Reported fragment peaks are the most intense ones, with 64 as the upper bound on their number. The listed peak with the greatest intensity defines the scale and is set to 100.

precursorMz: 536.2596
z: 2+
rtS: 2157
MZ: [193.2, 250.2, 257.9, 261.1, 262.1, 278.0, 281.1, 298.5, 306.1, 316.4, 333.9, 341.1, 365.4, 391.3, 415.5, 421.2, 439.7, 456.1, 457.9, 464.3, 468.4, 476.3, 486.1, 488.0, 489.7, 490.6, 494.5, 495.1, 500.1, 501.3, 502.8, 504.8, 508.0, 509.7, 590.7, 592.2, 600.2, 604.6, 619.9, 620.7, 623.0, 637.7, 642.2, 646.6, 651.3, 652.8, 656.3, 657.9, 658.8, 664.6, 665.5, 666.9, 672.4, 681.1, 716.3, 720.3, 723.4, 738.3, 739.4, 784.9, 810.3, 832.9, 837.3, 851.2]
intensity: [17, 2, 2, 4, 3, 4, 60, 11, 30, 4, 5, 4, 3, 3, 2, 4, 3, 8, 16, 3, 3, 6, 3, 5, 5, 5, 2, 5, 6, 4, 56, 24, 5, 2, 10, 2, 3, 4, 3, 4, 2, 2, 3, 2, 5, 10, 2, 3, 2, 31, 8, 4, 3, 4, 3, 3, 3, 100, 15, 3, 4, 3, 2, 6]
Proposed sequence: [Carbamidomethyl]-YLSLM[Oxidation]EDK
Conf.: 0.85
Close rivals: something else (prob. 0.15)
Modifications: carbamidomethylation on the N-terminus and oxidation on M5
Elemental formula: C46H74N10O17S
Matched intensity: 32%
Bond coverage: 3 of 7
Source protein: Ryanodine receptor 2 (Ryr2, E9Q401)
Species: Mus musculus
Precursor neutral mass: 1070.505 Da
Ions assigned:
738.3,y6
306.1,a2
193.2,a1
739.4,y6 13C
651.3,y5
421.2,b3
810.3,b6
720.3,y6-18
262.1,y2

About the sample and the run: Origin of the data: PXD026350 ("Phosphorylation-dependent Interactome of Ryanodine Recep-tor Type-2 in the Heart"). Origin (species): Mus musculus. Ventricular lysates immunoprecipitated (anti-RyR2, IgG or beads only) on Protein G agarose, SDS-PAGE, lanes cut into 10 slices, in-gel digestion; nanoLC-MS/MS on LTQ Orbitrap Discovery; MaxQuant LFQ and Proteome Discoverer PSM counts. The digest was prepared with trypsin. The peptide ions were fragmented by CID; the mass spectrometer was LTQ Orbitrap Discovery. Fragment m/z values are accurate only to about 0.5.